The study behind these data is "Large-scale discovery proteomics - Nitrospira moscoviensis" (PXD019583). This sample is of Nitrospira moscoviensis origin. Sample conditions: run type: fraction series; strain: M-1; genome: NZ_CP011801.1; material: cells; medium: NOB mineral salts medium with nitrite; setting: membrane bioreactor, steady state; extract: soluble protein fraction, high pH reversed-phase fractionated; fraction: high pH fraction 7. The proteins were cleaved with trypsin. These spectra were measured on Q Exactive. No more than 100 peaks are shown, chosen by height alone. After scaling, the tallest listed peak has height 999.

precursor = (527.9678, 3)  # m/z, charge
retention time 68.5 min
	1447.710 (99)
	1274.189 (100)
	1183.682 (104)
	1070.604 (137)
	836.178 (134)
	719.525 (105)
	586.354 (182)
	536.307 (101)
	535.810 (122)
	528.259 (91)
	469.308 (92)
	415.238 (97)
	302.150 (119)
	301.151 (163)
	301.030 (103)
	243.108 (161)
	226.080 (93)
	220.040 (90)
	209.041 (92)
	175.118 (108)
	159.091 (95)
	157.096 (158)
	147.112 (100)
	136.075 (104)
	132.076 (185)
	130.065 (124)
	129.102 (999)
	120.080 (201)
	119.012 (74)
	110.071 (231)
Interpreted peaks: 147.112 (y1 +K) | 586.354 (y6) | 1070.604 (y11) | 535.810 (y11^2) | 1183.682 (y12 +L) | 157.096 (b2 +GV) | 129.102 (a2) | 243.108 (NQ internal) | 536.307 (y11^2 isotope)
Likeliest peptide: GVNQLADAVKATLGPK (90%)
Modifications: none; Molecular formula: C69H120N20O22; Calculated mass: 1580.8886 Da; Intensity explained: 45%; Backbone bonds with an ion: 5 of 15; Taxon: Nitrospira moscoviensis; Neutral mass: 1580.882 Da